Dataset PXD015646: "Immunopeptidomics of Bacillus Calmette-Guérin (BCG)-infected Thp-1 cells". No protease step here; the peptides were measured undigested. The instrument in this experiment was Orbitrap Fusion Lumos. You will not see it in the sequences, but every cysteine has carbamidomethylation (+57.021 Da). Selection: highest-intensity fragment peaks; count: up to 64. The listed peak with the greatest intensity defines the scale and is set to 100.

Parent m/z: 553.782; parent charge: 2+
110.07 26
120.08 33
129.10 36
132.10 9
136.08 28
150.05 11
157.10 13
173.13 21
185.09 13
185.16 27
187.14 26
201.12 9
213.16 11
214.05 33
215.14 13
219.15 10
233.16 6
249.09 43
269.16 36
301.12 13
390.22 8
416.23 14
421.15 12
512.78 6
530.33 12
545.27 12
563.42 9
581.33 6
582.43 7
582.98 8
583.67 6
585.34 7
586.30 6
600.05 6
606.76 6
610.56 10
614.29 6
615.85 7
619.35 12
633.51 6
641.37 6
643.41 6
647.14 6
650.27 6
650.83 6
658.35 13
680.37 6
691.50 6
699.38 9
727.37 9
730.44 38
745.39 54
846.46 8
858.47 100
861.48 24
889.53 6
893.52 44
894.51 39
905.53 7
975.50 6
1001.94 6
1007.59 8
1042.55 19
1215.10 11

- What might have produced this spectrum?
  TM(ox)LSLEFHL (high)

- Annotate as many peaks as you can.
  H immonium 110.07, F immonium 120.08, y(1) 132.10, b(2)-CH4SO 185.09, b(2) 249.09, y(2) 269.16, y(3) 416.23, y(4) 545.27, y(5) 658.35, y(6)-H2O 727.37, y(6) 745.39, y(7) 858.47

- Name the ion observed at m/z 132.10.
  The ion y(1) accounts for m/z 132.10: the last residue (L), charge 1+.